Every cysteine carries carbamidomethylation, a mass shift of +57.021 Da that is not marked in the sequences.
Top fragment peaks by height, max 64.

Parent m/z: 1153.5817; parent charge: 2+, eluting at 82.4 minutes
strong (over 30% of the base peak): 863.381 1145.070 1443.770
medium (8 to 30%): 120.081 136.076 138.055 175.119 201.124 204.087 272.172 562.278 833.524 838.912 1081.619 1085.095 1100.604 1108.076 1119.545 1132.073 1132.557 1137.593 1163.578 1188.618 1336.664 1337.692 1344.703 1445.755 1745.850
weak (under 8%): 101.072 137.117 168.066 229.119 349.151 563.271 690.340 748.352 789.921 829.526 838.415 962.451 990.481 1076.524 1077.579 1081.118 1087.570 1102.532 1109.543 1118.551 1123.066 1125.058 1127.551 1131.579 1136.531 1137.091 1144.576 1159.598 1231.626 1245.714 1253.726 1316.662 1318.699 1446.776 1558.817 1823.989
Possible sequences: {"NYAGRWDVLIQQATQCLNR": "99%"}
Elemental formula: C99H156N32O30S
Intensity explained: 44%
Cleavages seen: 10 of 18
Neutral mass: 2305.149 Da
Stretches of unproven order: N1-A3, G4-R5, Q12-T14, Q15-N18
Assignments: 101.072 immonium Q, 136.076 immonium Y, 175.119 y1+, 349.151 b3+, 562.278 b5+, 690.340 y5+, 748.352 b6+, 863.381 b7+, 962.451 b8+, 990.481 y8+, 1118.551 y9+, 1144.576 precursor-H2O++, 1145.070 precursor-NH3++, 1188.618 b10+, 1231.626 y10+, 1316.662 b11+, 1344.703 y11+, 1443.770 y12+, 1558.817 y13+

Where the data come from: The sample analysed here came from Homo sapiens. Sample conditions: extract: whole proteome; method: triplex SILAC (light/medium/heavy), basic reversed-phase fractionation, Q Exactive; silac mix: light DMSO, medium lenalidomide 1 uM, heavy lenalidomide 10 uM; fraction: 06. Enzymatic digestion was performed using trypsin. Fragmentation method: HCD.